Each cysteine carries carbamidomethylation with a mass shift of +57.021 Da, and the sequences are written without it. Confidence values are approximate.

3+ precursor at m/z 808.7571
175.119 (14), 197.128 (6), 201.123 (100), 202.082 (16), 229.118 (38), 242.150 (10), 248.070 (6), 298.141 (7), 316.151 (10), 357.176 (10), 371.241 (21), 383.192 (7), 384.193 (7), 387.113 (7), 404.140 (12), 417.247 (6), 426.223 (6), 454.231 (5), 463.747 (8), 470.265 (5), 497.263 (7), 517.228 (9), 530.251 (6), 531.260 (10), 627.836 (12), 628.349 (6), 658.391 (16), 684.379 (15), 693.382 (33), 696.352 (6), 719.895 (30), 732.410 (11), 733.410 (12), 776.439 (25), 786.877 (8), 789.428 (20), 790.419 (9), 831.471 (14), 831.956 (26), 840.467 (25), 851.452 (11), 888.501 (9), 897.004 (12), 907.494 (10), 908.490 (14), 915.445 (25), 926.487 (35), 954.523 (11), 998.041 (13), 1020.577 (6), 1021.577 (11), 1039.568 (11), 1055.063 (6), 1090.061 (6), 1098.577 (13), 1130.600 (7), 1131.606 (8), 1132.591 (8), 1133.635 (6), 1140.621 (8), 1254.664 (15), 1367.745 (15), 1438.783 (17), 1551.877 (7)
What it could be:
1) DLSNSDIQLALNTIHMSSIPVR 99%
PTMs: none; Molecular formula: C103H174N30O35S; Theoretical neutral mass: 2423.2479 Da; Precursor mass error: +0.7 ppm; Intensity explained: 69%; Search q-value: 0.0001; Measured neutral mass: 2423.249 Da; Residues the ladder does not order: D1-L2, S17-I19, P20-V21
Assignments:
175.119 14 y1
197.128 6 int. PV
201.123 100 a2
202.082 16 int. SN
229.118 38 b2
242.150 10 int. IQ
248.070 6 ?
298.141 7 b3-H2O
316.151 10 b3
357.176 10 int. DIQ
371.241 21 y3
383.192 7 ?
384.193 7 ?
387.113 7 ?
404.140 12 int. SNSD
417.247 6 ?
426.223 6 ?
454.231 5 ?
463.747 8 y8(2+)
470.265 5 int. DIQL
497.263 7 ?
517.228 9 b5
530.251 6 ?
531.260 10 ?
627.836 12 y11(2+)
628.349 6 ?
658.391 16 y6
684.379 15 y12(2+)
693.382 33 ?
696.352 6 ?
719.895 30 y13(2+)
732.410 11 ?
733.410 12 ?
776.439 25 y14(2+)
786.877 8 ?
789.428 20 y7
790.419 9 ?
831.471 14 ?
831.956 26 y15-NH3(2+)
840.467 25 y15(2+)
851.452 11 ?
888.501 9 y16-NH3(2+)
897.004 12 y16(2+)
907.494 10 ?
908.490 14 ?
915.445 25 ?
926.487 35 y8
954.523 11 y17(2+)
998.041 13 y18(2+)
1020.577 6 ?
1021.577 11 ?
1039.568 11 y9
1055.063 6 y19(2+)
1090.061 6 y20-NH3(2+)
1098.577 13 y20(2+)
1130.600 7 ?
1131.606 8 ?
1132.591 8 ?
1133.635 6 ?
1140.621 8 y10
1254.664 15 y11
1367.745 15 y12
1438.783 17 y13
1551.877 7 y14

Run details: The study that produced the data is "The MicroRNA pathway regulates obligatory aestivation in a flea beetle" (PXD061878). The biological material was derived from Psylliodes chrysocephalus. Conditions of this sample: material: whole body, adult females (pool of 4). The proteins had been digested by trypsin. MS instrument: Q Exactive | fragmentation: HCD.